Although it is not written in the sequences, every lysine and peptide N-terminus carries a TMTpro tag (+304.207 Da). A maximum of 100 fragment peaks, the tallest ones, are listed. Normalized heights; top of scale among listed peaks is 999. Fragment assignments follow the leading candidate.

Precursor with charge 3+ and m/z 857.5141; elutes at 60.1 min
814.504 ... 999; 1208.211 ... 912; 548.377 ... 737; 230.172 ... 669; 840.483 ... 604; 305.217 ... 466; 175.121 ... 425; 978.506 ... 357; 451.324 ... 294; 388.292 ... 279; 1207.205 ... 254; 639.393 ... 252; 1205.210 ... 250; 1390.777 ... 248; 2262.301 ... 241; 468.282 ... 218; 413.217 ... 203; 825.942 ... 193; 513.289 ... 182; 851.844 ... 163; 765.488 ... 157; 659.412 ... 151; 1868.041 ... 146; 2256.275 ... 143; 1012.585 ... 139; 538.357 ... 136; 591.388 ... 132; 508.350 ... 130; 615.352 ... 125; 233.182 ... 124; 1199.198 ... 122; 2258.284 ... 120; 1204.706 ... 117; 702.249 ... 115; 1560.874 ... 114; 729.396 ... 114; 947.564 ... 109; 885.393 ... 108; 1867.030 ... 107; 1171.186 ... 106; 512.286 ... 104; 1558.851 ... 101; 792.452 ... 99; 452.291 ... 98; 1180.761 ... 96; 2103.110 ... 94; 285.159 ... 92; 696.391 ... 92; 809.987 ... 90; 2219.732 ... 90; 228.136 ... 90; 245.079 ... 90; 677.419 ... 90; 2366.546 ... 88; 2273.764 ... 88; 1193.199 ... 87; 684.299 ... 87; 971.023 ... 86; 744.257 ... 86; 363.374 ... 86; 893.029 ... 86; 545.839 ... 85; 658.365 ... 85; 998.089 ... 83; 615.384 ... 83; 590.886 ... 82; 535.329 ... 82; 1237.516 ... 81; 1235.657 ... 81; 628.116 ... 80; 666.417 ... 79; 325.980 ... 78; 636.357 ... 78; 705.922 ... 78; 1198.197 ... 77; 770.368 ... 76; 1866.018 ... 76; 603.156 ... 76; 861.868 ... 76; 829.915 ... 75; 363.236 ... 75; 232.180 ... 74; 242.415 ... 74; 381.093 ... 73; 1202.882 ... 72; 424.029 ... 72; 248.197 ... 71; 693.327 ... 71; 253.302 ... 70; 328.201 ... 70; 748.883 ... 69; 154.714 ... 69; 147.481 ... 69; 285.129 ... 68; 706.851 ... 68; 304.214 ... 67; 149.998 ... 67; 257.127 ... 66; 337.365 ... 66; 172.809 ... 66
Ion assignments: y1 +K 451.324 | y2 +P 548.377 | y3 +E 677.419 | y5 +AK 1180.761 | y5 2+ 590.886 | b1 +Y 468.282 | b2 +F 615.352 | b3 +N 729.396 | b6 +KND 1390.777 | b8 2+ +AK 947.564 | y3-H2O 659.412 | y6-H2O 2+ 639.393 | p-NH3 3+ 851.844 | tag ion 305.217
Sequences that fit:
1. YFNKNDAKEPK: 99%
PTMs: only the fixed ones
Molecular formula: C93[13C]28H192N20[15N]8O31
Calculated monoisotopic mass: 2569.5010 Da
Precursor mass error: +7.5 ppm
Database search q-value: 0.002
Precursor neutral mass: 2569.520 Da

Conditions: Species sampled: Mus musculus. The study examines how protein solubility changes in mouse neocortex during aging, profiling the insoluble proteome (insolubilome) as a readout of proteostasis. Neocortex tissue fractions from mice of different ages were labelled with 18-plex TMT, pooled and fractionated, so every run contains all conditions. Experimental condition: run type: fraction series; material: neocortex; fraction: basic pH fraction 30. The proteins had been digested by trypsin. The mass spectrometer used was Orbitrap Exploris 480, with HCD as the fragmentation method.